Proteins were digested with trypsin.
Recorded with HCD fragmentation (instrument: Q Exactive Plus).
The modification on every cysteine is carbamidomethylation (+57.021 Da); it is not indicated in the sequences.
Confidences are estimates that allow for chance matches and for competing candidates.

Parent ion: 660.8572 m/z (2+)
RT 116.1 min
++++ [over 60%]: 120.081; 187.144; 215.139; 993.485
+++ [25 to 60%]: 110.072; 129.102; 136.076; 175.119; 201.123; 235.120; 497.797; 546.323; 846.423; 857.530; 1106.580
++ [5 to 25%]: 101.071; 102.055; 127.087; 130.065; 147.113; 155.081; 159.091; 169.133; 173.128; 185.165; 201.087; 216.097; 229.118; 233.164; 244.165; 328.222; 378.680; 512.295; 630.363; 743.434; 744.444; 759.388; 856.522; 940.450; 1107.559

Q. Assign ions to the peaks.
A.
m/z 187.14: a2
m/z 120.08: immonium F
m/z 215.14: b2
m/z 993.49: y8
m/z 846.42: y7
m/z 175.12: y1
m/z 1106.58: y9
m/z 159.09: immonium W
m/z 759.39: y6
m/z 101.07: immonium Q
m/z 328.22: b3

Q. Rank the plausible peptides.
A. TLLFSGNQVWR (99%)

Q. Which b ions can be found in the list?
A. b2 and b3.

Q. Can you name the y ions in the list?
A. y1, y6, y7, y8 and y9.